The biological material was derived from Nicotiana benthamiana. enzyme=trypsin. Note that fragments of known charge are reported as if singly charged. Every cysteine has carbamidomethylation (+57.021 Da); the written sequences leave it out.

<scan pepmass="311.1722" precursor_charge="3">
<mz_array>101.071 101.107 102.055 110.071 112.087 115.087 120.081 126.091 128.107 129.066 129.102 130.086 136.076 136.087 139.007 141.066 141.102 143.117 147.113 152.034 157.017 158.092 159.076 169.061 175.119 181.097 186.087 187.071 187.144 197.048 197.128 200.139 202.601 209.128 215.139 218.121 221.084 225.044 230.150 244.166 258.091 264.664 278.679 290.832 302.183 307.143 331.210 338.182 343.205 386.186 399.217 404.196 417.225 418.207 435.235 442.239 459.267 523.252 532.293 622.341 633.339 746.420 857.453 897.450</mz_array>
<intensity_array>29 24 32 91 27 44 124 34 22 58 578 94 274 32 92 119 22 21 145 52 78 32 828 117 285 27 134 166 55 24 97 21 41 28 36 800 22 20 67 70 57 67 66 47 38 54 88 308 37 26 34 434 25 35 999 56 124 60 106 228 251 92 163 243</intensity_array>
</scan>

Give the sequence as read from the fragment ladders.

The precursor has m/z 311.1722 and charge 3+, which gives a neutral mass of 930.495 Da.

From the C-terminus, the y series, with water plus one proton (19.018) as its origin:
y1 147.113: +128.095 = K
y2 307.143: +160.030 = C(+57.02)
y3 404.196: +97.053 = P
y4 532.293: +128.097 = K
y5 633.339: +101.046 = T
y6 746.420: +113.081 = L/I
Taking the last y ion from MH+ leaves 185.08 = possibly A + N, or G + Q (order not shown)

Partial sequence: <gap 185.08>LTKPCK. Read L as L or I.

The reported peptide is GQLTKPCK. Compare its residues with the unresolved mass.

Gap 185.08 -> GQ (185.080)
Total: 930.496 Da calculated, 930.495 Da from the precursor.

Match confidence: very strong
Fragment ions: 101.071 -> imm(Q), 101.107 -> imm(K), 129.102 -> y(1)-H2O, 130.086 -> y(1)-NH3, 147.113 -> y(1), 158.092 -> a(2), 169.061 -> b(2)-NH3, 186.087 -> b(2), 202.601 -> y(3)++, 307.143 -> y(2), 386.186 -> y(3)-H2O, 404.196 -> y(3), 532.293 -> y(4), 633.339 -> y(5), 746.420 -> y(6), 857.453 -> y(7)-NH3